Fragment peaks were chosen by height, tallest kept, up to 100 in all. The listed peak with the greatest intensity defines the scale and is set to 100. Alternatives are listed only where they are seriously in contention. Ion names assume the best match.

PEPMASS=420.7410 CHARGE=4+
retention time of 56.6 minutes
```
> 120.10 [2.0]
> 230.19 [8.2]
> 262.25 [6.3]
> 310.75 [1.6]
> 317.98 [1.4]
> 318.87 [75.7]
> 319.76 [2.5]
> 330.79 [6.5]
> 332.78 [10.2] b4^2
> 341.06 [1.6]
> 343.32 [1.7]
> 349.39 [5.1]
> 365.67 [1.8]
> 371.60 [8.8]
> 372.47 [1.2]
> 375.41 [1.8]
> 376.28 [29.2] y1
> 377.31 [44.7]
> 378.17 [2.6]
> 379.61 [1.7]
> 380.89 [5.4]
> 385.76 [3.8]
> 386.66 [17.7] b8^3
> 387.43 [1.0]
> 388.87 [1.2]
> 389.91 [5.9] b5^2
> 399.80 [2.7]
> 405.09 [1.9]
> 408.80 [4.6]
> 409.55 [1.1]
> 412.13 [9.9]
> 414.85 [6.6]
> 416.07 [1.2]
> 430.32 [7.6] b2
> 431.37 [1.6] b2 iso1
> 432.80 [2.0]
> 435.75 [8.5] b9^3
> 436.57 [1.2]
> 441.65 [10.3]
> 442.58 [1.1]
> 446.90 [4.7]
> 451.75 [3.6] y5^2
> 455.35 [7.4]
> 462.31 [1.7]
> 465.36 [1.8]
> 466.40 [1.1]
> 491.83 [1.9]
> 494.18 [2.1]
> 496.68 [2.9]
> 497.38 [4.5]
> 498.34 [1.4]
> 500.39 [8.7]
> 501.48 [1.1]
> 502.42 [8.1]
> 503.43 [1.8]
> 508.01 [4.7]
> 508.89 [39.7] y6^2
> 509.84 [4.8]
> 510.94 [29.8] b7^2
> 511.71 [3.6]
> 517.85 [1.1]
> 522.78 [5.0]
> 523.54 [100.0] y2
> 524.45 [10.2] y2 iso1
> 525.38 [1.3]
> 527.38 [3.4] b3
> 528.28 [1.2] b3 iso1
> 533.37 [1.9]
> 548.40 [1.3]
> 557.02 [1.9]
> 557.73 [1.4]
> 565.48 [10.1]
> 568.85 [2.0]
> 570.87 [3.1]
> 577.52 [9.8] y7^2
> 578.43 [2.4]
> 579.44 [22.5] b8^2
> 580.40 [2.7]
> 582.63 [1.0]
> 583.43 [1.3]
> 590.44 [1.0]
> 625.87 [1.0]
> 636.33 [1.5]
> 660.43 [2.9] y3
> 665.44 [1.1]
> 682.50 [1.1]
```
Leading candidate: (tmt)-ISPHNNQHFK(tmt)
Match probability: 0.99
PTMs: a TMT 6/10/11-plex tag on the N-terminus and a TMT 6/10/11-plex tag on K10; Theoretical neutral mass: 1678.9309 Da; Precursor error: +2.4 ppm; Explained intensity: 48%; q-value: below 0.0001; Protein match: Neurofibromin (NF1, P21359); Precursor neutral mass: 1678.935 Da; Residues the ladder does not order: I1-S2, N6-Q7

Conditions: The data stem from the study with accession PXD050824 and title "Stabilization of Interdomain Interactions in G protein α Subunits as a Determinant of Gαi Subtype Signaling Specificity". The sample was taken from Homo sapiens. The protease here was trypsin. Instrument and fragmentation method: Orbitrap Fusion, CID. Low-resolution MS/MS; allow 0.5 m/z on fragment masses.